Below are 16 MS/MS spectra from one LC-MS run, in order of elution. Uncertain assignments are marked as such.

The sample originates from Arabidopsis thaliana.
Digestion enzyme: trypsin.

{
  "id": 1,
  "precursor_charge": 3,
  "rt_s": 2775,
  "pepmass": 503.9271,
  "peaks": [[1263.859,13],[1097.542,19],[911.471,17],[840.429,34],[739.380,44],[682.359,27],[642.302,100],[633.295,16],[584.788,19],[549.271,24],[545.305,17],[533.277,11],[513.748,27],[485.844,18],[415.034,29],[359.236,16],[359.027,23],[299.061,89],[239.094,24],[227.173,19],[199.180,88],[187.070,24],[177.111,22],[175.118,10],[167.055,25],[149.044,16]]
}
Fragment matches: 175.118 (y1+), 359.236 (y3+), 545.305 (y5+), 682.359 (y6+), 739.380 (y7+), 840.429 (y8+), 911.471 (y9+), 513.748 (y10++), 1097.542 (y11+), 549.271 (y11++), 584.788 (y12++), 642.302 (y13++), 227.173 (b2+), 633.295 (y13-H2O++), 199.180 (a2+), 187.070 (internal-DA)
Proposed peptides:
1) LIDAADATGHADIAR [0.99]
Theoretical neutral mass: 1508.7583 Da; Precursor mass error: +0.8 ppm; Matched intensity: 65%; Residues whose order the peaks leave open: A11-D12, I13-A14

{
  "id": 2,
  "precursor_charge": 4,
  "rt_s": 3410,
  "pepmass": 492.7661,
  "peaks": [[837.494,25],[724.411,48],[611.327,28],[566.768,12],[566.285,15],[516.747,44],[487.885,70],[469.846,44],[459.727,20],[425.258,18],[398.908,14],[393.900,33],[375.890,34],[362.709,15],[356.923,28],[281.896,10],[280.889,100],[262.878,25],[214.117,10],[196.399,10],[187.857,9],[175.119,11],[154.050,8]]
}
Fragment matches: 175.119 (y1+), 425.258 (y3+), 611.327 (y5+), 724.411 (y6+), 362.709 (y6++), 837.494 (y7+), 459.727 (b8++), 516.747 (b9++), 566.285 (b10++)
Proposed peptides:
1) HVHISESQNVIIADHIR [0.90]
Theoretical neutral mass: 1967.0337 Da; Precursor mass error: +0.8 ppm; Matched intensity: 35%; Residues whose order the peaks leave open: H1-Q8, A13-D14, H15-I16

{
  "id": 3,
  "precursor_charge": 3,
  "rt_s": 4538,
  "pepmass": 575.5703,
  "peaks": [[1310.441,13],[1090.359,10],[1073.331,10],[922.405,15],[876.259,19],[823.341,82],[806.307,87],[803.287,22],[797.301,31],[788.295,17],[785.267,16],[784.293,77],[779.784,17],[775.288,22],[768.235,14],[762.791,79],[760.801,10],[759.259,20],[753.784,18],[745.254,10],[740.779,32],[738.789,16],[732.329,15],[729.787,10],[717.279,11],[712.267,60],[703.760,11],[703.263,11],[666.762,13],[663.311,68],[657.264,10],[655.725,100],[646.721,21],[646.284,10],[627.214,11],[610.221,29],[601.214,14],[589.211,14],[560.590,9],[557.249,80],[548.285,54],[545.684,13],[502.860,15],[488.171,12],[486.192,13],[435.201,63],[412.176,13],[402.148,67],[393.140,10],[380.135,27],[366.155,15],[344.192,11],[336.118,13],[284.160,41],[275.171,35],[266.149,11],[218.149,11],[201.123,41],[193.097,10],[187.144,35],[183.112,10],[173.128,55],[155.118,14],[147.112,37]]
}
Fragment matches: 147.112 (y1+), 218.149 (y2+), 275.171 (y3+), 435.201 (y4+), 548.285 (y5+), 663.311 (y6+), 823.341 (y7+), 412.176 (y7++), 922.405 (y8+), 1090.359 (y9+), 545.684 (y9++), 627.214 (y10++), 1310.441 (y11+), 655.725 (y11++), 712.267 (y12++), 762.791 (y13++), 806.307 (y14++), 201.123 (b2+), 803.287 (b7+), 646.284 (y6-NH3+), 1073.331 (y9-NH3+), 646.721 (y11-H2O++), 703.263 (y12-H2O++), 703.760 (y12-NH3++), 753.784 (y13-H2O++), 797.301 (y14-H2O++), 183.112 (b2-H2O+), 284.160 (b3-H2O+), 785.267 (b7-H2O+), 173.128 (a2+), 775.288 (a7+)
Proposed peptides:
1) LSTIGYDVC(cam)DLC(cam)GAK with an iron(III) ion in place of three protons (+52.911 Da) (unlocalised) [0.90]

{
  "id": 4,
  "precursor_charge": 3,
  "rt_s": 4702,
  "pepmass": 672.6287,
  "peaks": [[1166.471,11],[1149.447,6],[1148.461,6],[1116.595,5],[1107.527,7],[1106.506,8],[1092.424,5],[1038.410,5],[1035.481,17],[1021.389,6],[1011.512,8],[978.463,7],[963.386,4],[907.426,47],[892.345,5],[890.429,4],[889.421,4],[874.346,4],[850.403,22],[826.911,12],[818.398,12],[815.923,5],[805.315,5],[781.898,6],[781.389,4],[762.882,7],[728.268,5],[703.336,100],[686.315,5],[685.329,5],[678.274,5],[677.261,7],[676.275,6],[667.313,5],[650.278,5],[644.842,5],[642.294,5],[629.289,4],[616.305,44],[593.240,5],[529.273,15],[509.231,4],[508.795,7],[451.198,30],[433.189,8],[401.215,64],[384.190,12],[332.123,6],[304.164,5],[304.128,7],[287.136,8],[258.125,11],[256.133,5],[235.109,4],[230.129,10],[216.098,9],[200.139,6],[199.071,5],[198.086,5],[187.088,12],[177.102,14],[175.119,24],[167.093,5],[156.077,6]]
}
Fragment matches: 175.119 (y1+), 304.164 (y2+), 401.215 (y3+), 529.273 (y4+), 616.305 (y5+), 703.336 (y6+), 850.403 (y7+), 907.426 (y8+), 978.463 (y9+), 1035.481 (y10+), 332.123 (b3+), 593.240 (b5+), 1038.410 (b10+), 1166.471 (b12+), 287.136 (y2-NH3+), 384.190 (y3-NH3+), 256.133 (y4-H2O++), 685.329 (y6-H2O+), 686.315 (y6-NH3+), 889.421 (y8-H2O+), 676.275 (b6-H2O+), 677.261 (b6-NH3+), 892.345 (b8-H2O+), 963.386 (b9-H2O+), 1021.389 (b10-NH3+), 1092.424 (b11-NH3+), 1148.461 (b12-H2O+), 1149.447 (b12-NH3+), 304.128 (a3+), 198.086 (internal-NT-H2O), 216.098 (internal-NT), 235.109 (internal-SF), 890.429 (y8-H2O+ 13C)
Proposed peptides:
1) FD(-h2o)SFNTSEAGAGFSSQPER [0.55]
2) FDS(-h2o)FNTSEAGAGFSSQPER [0.20]
3) FDSFNT(-h2o)SEAGAGFSSQPER [0.10]
The peaks do not settle the modification site.

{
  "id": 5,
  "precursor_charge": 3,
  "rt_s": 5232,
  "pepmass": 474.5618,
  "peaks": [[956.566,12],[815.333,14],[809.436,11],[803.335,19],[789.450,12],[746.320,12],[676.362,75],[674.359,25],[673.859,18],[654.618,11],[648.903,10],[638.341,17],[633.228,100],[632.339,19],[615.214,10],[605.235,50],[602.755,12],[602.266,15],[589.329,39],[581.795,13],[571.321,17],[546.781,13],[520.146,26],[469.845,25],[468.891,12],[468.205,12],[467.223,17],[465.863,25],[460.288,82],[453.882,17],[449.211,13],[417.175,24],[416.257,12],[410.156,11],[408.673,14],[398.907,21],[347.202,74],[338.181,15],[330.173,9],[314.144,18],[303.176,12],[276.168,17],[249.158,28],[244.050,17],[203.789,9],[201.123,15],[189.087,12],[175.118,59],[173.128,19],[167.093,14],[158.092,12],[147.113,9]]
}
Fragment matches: 175.118 (y1+), 276.168 (y2+), 347.202 (y3+), 460.288 (y4+), 589.329 (y5+), 676.362 (y6+), 789.450 (y7+), 338.181 (b3+), 520.146 (b4+), 633.228 (b5+), 417.175 (b7++), 158.092 (y1-NH3+), 330.173 (y3-NH3+), 571.321 (y5-H2O+), 615.214 (b5-H2O+), 815.333 (b7-H2O+), 468.891 (p-NH3+++), 173.128 (internal-SL-CO), 201.123 (internal-SL)
Proposed peptides:
1) HSLEILSELATR and an iron(III) ion in place of three protons (+52.911 Da), position not fixed by the fragments [0.90]

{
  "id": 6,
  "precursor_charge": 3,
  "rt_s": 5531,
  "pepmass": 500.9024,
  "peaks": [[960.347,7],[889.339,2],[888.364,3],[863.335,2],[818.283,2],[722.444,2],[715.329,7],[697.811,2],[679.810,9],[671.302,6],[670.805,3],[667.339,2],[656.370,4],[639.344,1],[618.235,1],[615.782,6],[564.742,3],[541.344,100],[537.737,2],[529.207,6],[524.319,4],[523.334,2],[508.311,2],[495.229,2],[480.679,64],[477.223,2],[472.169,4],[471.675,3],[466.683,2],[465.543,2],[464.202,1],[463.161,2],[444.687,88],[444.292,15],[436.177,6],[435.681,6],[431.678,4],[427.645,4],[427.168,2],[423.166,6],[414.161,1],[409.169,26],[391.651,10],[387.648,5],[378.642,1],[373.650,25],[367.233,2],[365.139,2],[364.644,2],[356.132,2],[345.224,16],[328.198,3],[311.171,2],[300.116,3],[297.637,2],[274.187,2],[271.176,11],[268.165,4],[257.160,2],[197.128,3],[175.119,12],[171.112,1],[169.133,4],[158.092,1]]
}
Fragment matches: 175.119 (y1+), 274.187 (y2+), 345.224 (y3+), 444.292 (y4+), 541.344 (y5+), 271.176 (y5++), 464.202 (y8++), 537.737 (y9++), 615.782 (y11++), 679.810 (y12++), 715.329 (y13++), 477.223 (y13+++), 960.347 (b9+), 158.092 (y1-NH3+), 257.160 (y2-NH3+), 328.198 (y3-NH3+), 524.319 (y5-NH3+), 670.805 (y12-H2O++), 671.302 (y12-NH3++), 495.229 (p-NH3+++), 268.165 (internal-PVA), 367.233 (internal-PVAV)
Proposed peptides:
1) AAQGVFFADPVAVR, carrying an iron(III) ion in place of three protons (+52.911 Da) at an undetermined site [0.90]

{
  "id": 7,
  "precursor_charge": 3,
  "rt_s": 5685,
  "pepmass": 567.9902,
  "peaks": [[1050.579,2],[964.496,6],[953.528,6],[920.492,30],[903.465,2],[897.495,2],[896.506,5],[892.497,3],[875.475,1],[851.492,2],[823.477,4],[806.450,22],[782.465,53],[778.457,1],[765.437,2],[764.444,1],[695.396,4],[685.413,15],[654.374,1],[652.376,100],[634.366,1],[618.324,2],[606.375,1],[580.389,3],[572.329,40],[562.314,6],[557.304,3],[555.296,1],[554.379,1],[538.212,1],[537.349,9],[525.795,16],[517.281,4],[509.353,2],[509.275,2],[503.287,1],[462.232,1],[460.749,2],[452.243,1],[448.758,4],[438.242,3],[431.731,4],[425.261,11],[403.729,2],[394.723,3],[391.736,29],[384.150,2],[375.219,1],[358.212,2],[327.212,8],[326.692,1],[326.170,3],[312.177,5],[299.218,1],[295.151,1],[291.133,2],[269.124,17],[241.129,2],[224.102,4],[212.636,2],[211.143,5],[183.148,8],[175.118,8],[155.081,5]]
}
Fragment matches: 175.118 (y1+), 312.177 (y2+), 425.261 (y3+), 572.329 (y4+), 685.413 (y5+), 782.465 (y6+), 391.736 (y6++), 896.506 (y7+), 448.758 (y7++), 953.528 (y8+), 1050.579 (y9+), 525.795 (y9++), 327.212 (b2+), 212.636 (b3++), 537.349 (b4+), 652.376 (b5+), 326.692 (b5++), 375.219 (b6++), 806.450 (b7+), 403.729 (b7++), 920.492 (b8+), 460.749 (b8++), 509.275 (b9++), 295.151 (y2-NH3+), 765.437 (y6-NH3+), 517.281 (y9-NH3++), 634.366 (b5-H2O+), 394.723 (b7-H2O++), 903.465 (b8-NH3+), 557.304 (b10-NH3++), 299.218 (a2+), 509.353 (a4+), 778.457 (a7+), 892.497 (a8+), 562.314 (p-NH3+++), 155.081 (internal-PG), 183.148 (internal-LP-CO), 211.143 (internal-LP), 269.124 (internal-PGN), 326.170 (internal-PLD), 358.212 (internal-PLF), 384.150 (internal-DPGN)
Proposed peptides:
1) (cam)-RLPLDPGNPLFLHR [0.65]

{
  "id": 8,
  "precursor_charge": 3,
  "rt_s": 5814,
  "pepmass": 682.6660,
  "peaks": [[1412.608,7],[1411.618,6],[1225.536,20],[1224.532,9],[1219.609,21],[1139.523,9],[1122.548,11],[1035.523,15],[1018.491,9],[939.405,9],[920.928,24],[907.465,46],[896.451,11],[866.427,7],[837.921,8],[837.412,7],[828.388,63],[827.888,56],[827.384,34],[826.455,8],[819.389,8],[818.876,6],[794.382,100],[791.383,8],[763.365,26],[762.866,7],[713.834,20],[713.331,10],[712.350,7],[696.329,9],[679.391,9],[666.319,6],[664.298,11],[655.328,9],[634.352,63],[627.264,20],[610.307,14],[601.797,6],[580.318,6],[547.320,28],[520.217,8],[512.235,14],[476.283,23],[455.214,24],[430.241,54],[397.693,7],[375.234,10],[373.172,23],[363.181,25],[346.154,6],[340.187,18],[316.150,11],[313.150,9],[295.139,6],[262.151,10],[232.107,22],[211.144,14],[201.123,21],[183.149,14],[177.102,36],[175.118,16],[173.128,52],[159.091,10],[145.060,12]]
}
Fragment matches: 175.118 (y1+), 262.151 (y2+), 375.234 (y3+), 476.283 (y4+), 547.320 (y5+), 634.352 (y6+), 794.382 (y7+), 397.693 (y7++), 907.465 (y8+), 1035.523 (y9+), 1122.548 (y10+), 1219.609 (y11+), 610.307 (y11++), 837.412 (y15++), 201.123 (b2+), 373.172 (b3+), 712.350 (b6+), 827.384 (b7+), 1139.523 (b10+), 1018.491 (y9-NH3+), 601.797 (y11-NH3++), 173.128 (a2+), 183.149 (internal-PL-CO), 211.144 (internal-PL), 295.139 (internal-PSQ-H2O), 313.150 (internal-PSQ), 340.187 (internal-PLE), 455.214 (internal-PLED), 512.235 (internal-D(cam)PLE), 837.921 (y15++ 13C)
Proposed peptides:
1) SID(cam)PLEDPSQLC(cam)SATLSR [0.40]
2) (cam)-SIDPLEDPSQLC(cam)SATLSR [0.15]
3) SIDPLED(cam)PSQLC(cam)SATLSR [0.10]
4) SIDPLE(cam)DPSQLC(cam)SATLSR [0.05]
The peaks do not settle the modification site.

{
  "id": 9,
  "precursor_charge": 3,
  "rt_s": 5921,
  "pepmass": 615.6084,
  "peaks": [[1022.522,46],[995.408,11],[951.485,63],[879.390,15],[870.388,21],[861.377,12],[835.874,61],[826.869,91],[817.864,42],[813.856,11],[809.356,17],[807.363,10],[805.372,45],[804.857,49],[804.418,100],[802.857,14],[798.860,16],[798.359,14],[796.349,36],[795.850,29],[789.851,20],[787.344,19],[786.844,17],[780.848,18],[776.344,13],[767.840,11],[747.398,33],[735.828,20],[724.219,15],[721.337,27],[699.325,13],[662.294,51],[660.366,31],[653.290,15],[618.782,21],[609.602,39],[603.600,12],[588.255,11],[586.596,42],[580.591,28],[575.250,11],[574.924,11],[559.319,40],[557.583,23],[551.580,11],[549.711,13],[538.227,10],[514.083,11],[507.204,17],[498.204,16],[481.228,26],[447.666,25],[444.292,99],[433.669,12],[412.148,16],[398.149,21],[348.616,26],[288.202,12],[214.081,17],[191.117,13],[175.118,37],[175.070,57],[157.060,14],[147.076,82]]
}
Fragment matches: 175.118 (y1+), 288.202 (y2+), 444.292 (y4+), 559.319 (y5+), 660.366 (y6+), 747.398 (y7+), 804.418 (y8+), 951.485 (y9+), 1022.522 (y10+), 807.363 (y16++), 835.874 (y17++), 557.583 (y17+++), 879.390 (y18++), 586.596 (y18+++), 175.070 (b2+), 798.359 (y16-H2O++), 826.869 (y17-H2O++), 870.388 (y18-H2O++), 157.060 (b2-H2O+), 214.081 (b3-H2O+), 147.076 (a2+), 609.602 (p-H2O+++), 798.860 (y16-H2O++ 13C)
Proposed peptides:
1) SSGGDGPLVAFGSTDGVIR and an iron(III) ion in place of three protons (+52.911 Da), position not fixed by the fragments [0.90]

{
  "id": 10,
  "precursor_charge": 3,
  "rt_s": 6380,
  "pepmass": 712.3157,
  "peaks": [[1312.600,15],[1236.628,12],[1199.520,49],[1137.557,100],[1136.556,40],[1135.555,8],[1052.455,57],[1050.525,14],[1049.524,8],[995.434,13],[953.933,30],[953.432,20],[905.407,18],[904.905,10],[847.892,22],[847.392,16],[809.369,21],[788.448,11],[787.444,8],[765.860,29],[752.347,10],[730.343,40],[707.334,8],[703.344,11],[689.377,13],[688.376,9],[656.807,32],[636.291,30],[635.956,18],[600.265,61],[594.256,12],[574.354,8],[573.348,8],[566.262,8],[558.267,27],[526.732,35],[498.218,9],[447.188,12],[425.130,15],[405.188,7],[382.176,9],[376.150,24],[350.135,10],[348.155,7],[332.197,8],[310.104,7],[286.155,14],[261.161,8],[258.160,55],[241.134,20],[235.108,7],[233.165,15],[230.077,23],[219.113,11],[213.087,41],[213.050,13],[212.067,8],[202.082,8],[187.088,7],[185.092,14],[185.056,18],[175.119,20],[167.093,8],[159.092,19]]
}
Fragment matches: 175.119 (y1+), 558.267 (y4+), 752.347 (y5+), 809.369 (y6+), 405.188 (y6++), 995.434 (y8+), 498.218 (y8++), 1052.455 (y9+), 526.732 (y9++), 1199.520 (y10+), 600.265 (y10++), 1312.600 (y11+), 656.807 (y11++), 730.343 (y12++), 765.860 (y13++), 847.392 (y14++), 904.905 (y15++), 953.432 (y16++), 635.956 (y16+++), 230.077 (b2+), 212.067 (b2-H2O+), 213.050 (b2-NH3+), 310.104 (b3-NH3+), 425.130 (b4-NH3+), 202.082 (a2+), 185.092 (internal-PD-CO), 213.087 (internal-PD), 219.113 (internal-AF), 233.165 (internal-FL-CO), 235.108 (internal-YA), 261.161 (internal-FL), 332.197 (internal-AFL), 350.135 (internal-DYA), 376.150 (internal-PDY), 382.176 (internal-YAF), 447.188 (internal-PDYA), 594.256 (internal-PDYAF), 636.291 (y16+++ 13C), 847.892 (y14++ 13C), 905.407 (y15++ 13C), 953.933 (y16++ 13C)
Proposed peptides:
1) DNPDYAFLFGGEGH(cam)GYYR [0.75]

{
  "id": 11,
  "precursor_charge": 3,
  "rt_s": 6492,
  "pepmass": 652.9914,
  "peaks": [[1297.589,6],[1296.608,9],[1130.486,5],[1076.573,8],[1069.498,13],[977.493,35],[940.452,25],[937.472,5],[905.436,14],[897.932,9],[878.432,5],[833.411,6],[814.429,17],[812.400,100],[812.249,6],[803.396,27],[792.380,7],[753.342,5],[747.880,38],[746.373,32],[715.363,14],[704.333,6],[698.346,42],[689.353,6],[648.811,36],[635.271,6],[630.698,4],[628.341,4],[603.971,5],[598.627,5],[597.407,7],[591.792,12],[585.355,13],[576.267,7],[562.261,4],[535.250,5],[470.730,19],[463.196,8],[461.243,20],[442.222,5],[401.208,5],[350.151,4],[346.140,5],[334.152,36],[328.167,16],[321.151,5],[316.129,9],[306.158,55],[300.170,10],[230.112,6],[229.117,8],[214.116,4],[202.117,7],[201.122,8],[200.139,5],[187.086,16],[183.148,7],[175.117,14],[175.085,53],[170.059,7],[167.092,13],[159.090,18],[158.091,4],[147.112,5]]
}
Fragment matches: 175.117 (y1+), 461.243 (y4+), 576.267 (y5+), 689.353 (y6+), 746.373 (y7+), 940.452 (y8+), 470.730 (y8++), 1069.498 (y9+), 535.250 (y9++), 591.792 (y10++), 1296.608 (y11+), 648.811 (y11++), 698.346 (y12++), 747.880 (y13++), 812.400 (y14++), 905.436 (y15++), 334.152 (b2+), 463.196 (b3+), 562.261 (b4+), 158.091 (y1-NH3+), 803.396 (y14-H2O++), 306.158 (a2+), 201.122 (internal-EV-CO), 202.117 (internal-QT-CO), 214.116 (internal-VN), 229.117 (internal-EV), 230.112 (internal-QT), 316.129 (internal-WE), 442.222 (internal-EVVN), 159.090 (immonium W)
Proposed peptides:
1) FWEVVNLEH(cam)GIDQTGR [0.70]

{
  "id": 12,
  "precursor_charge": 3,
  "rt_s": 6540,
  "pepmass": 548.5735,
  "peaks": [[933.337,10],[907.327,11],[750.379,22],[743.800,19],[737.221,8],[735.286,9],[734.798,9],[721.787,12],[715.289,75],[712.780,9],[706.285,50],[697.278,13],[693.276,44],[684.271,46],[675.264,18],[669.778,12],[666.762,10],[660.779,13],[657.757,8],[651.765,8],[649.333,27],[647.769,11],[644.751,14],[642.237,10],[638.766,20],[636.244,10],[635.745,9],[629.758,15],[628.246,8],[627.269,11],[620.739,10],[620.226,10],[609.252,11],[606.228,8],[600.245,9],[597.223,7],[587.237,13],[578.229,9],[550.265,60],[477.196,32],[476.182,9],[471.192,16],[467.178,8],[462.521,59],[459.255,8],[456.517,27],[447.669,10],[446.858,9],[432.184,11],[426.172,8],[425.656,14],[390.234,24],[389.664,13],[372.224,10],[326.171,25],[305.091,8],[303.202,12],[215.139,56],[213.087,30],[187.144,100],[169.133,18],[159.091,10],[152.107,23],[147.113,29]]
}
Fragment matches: 147.113 (y1+), 303.202 (y3+), 152.107 (y3++), 390.234 (y4+), 550.265 (y5+), 649.333 (y6+), 750.379 (y7+), 666.762 (y11++), 715.289 (y12++), 477.196 (y12+++), 215.139 (b2+), 372.224 (y4-H2O+), 600.245 (y10-H2O++), 657.757 (y11-H2O++), 706.285 (y12-H2O++), 187.144 (a2+), 213.087 (internal-PD), 305.091 (internal-C(cam)SG), 326.171 (internal-PDL), 159.091 (immonium W)
Proposed peptides:
1) LTPDLWDTVC(cam)SGVK with an iron(III) ion in place of three protons (+52.911 Da) (unlocalised) [0.90]

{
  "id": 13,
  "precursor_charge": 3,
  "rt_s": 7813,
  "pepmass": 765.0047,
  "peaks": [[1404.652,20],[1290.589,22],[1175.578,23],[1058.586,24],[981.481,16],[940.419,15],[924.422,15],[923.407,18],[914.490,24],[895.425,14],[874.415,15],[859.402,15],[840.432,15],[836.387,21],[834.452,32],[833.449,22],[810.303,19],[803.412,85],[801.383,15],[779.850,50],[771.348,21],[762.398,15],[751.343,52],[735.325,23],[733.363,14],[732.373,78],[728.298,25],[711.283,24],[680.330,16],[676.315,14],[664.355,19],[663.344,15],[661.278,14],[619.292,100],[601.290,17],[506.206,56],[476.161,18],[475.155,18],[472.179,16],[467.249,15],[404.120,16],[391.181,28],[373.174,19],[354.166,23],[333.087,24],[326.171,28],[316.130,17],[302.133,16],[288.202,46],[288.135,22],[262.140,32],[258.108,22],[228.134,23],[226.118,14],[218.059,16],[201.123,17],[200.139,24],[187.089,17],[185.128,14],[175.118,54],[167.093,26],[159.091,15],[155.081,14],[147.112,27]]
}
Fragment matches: 147.112 (y1+), 262.140 (y2+), 391.181 (y3+), 506.206 (y4+), 619.292 (y5+), 732.373 (y6+), 803.412 (y7+), 1175.578 (y10+), 1290.589 (y11+), 1404.652 (y12+), 751.343 (y13++), 779.850 (y14++), 836.387 (y15++), 218.059 (b2+), 333.087 (b3+), 404.120 (b4+), 475.155 (b5+), 735.325 (b7+), 373.174 (y3-H2O+), 187.089 (y3-H2O++), 601.290 (y5-H2O+), 771.348 (y14-NH3++), 155.081 (internal-GP), 185.128 (internal-AI), 258.108 (internal-DAA)
Proposed peptides:
1) GC(cam)DAAFIGPNDD(-h2o)QFAILDEDK [0.45]
2) GC(cam)DAAFIGPND(-h2o)DQFAILDEDK [0.45]
The peaks do not settle the modification site.

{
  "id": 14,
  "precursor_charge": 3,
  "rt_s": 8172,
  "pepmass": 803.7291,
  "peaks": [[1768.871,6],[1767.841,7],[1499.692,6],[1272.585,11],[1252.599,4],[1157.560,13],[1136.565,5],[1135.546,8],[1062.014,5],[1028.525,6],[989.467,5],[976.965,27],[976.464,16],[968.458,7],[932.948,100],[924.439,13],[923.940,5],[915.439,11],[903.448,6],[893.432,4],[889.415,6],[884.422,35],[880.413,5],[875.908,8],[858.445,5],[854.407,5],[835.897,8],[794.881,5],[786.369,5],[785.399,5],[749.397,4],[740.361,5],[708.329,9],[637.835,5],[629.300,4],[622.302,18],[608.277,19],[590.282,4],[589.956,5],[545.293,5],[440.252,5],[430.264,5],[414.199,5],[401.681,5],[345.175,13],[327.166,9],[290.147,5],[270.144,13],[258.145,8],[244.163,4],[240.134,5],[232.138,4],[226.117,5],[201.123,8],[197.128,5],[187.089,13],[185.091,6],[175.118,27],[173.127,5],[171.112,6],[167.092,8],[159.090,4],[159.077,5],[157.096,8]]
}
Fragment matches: 175.118 (y1+), 290.147 (y2+), 608.277 (y5+), 401.681 (y6++), 915.439 (y7+), 1028.525 (y8+), 1157.560 (y9+), 1272.585 (y10+), 835.897 (y14++), 1767.841 (y15+), 884.422 (y15++), 932.948 (y16++), 976.464 (y17++), 345.175 (b4+), 545.293 (b6+), 1252.599 (b13+), 875.908 (y15-NH3++), 923.940 (y16-H2O++), 924.439 (y16-NH3++), 270.144 (b3-H2O+), 327.166 (b4-H2O+), 440.252 (b5-H2O+), 893.432 (b10-NH3+), 157.096 (internal-SP-CO), 171.112 (internal-LG), 173.127 (internal-SL-CO), 185.091 (internal-SP), 201.123 (internal-SL), 240.134 (internal-SLG-H2O), 258.145 (internal-SLG), 976.965 (y17++ 13C)
Proposed peptides:
1) SSLGLSPPGNNLDELLH(cam)GNFDR [0.75]

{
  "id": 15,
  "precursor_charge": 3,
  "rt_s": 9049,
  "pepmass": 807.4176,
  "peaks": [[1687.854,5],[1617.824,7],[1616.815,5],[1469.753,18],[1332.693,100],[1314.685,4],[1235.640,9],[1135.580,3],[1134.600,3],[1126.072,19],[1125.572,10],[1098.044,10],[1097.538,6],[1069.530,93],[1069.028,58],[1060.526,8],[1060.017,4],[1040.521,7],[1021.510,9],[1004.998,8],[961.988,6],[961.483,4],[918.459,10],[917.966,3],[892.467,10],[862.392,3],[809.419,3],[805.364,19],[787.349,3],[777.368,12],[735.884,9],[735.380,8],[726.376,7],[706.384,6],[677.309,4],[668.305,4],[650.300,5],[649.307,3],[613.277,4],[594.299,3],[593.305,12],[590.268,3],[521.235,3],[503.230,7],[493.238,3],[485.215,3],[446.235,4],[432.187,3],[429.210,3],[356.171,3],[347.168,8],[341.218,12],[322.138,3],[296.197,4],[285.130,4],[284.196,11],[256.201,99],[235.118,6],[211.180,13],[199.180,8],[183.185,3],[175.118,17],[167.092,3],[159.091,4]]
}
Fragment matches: 175.118 (y1+), 347.168 (y3+), 446.235 (y4+), 593.305 (y5+), 706.384 (y6+), 892.467 (y7+), 1021.510 (y8+), 1134.600 (y9+), 1235.640 (y10+), 1332.693 (y11+), 1469.753 (y12+), 735.380 (y12++), 1616.815 (y13+), 1687.854 (y14+), 917.966 (y15++), 961.483 (y16++), 1004.998 (y17++), 1040.521 (y18++), 1069.028 (y19++), 1125.572 (y20++), 284.196 (b2+), 341.218 (b3+), 429.210 (y4-NH3+), 1314.685 (y11-H2O+), 726.376 (y12-H2O++), 1060.017 (y19-H2O++), 256.201 (a2+), 235.118 (internal-HP), 322.138 (internal-SSF), 356.171 (internal-AFH), 159.091 (immonium W), 735.884 (y12++ 13C), 961.988 (y16++ 13C), 1060.526 (y19-H2O++ 13C), 1069.530 (y19++ 13C), 1126.072 (y20++ 13C), 1617.824 (y13+ 13C)
Proposed peptides:
1) (cam)-LIGASSFAFHPTLEWIFVGDR [0.85]
Theoretical neutral mass: 2419.2325 Da; Precursor mass error: -0.6 ppm; Matched intensity: 80%; Residues whose order the peaks leave open: G19-D20

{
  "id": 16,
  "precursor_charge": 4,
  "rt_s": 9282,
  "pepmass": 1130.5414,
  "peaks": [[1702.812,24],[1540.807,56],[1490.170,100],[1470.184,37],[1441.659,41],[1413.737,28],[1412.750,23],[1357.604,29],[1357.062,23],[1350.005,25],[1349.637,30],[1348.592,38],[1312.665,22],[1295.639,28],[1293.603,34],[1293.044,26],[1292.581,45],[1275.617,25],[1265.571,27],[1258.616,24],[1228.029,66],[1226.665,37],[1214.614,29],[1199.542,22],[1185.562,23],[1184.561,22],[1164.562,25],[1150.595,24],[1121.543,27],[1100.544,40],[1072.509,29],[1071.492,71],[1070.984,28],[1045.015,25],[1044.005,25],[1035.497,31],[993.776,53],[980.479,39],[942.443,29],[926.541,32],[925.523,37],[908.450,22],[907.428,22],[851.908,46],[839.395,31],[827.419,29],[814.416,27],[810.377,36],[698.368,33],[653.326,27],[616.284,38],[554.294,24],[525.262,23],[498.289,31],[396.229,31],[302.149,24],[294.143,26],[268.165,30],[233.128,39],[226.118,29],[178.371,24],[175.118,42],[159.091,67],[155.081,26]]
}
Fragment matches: 827.419 (y7+), 942.443 (y8+), 1071.492 (y9+), 1184.561 (y10+), 1312.665 (y11+), 1070.984 (y17++), 1199.542 (y20++), 1228.029 (y21++), 1292.581 (y22++), 1441.659 (y25++), 1490.170 (y26++), 993.776 (y26+++), 925.523 (b9+), 1226.665 (b12+), 1412.750 (b13+), 1540.807 (b14+), 1293.603 (b35+++), 1295.639 (y11-NH3+), 698.368 (b13-NH3++), 268.165 (internal-PGI), 302.149 (internal-PFG), 498.289 (internal-PTSLV), 525.262 (internal-PGIQE), 616.284 (internal-PFGWQ), 159.091 (immonium W), 1185.562 (y10+ 13C)
Proposed peptides:
1) GKPTSLVELPFGWQPGIQEGAADWD(-h2o)EDWDKLEDEGFTFVK [0.10]
2) GKPTSLVELPFGWQPGIQEGAADWDED(-h2o)WDKLEDEGFTFVK [0.10]
3) GKPTSLVELPFGWQPGIQEGAADWDEDWD(-h2o)KLEDEGFTFVK [0.10]
4) GKPTSLVELPFGWQPGIQEGAADWDE(-h2o)DWDKLEDEGFTFVK [0.05]
The peaks do not settle the modification site.